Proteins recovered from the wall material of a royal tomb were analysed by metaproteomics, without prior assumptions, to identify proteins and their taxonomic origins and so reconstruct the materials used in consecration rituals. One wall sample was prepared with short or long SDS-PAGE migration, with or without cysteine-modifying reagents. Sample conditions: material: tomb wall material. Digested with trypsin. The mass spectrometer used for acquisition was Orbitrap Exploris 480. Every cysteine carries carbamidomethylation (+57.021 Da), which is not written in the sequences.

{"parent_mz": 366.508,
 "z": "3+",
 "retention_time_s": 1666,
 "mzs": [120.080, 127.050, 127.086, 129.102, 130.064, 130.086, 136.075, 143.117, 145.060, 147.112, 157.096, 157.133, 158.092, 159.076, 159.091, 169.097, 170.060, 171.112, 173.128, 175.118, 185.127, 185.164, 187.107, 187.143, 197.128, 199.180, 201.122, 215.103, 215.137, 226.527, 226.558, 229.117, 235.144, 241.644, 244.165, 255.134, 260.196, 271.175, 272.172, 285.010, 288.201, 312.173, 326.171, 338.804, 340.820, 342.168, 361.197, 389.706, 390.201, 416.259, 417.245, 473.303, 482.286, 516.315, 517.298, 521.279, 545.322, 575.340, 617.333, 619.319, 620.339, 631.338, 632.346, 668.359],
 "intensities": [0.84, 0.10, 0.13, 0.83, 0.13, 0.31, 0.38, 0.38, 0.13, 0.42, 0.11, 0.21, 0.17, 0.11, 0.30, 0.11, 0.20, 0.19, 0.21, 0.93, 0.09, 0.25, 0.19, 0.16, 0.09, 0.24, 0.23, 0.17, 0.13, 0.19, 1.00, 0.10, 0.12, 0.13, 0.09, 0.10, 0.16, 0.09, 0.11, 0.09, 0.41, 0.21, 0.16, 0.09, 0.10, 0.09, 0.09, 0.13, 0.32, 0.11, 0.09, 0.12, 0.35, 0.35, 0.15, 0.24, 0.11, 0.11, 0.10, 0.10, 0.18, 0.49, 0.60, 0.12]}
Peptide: DGEQWGIHR - 90%
Modifications: none
Monoisotopic mass: 1096.5050 Da
Share of listed intensity explained: 19%
Bond coverage: 4 of 8
Neutral mass: 1096.502 Da
Ions assigned: 175.118 is y1; 312.173 is y2; 482.286 is y4; 241.644 is y4++; 668.359 is y5; 158.092 is y1-NH3; 326.171 is y5-NH3++; 390.201 is y6-NH3++; 145.060 is a2; 159.091 is imm. W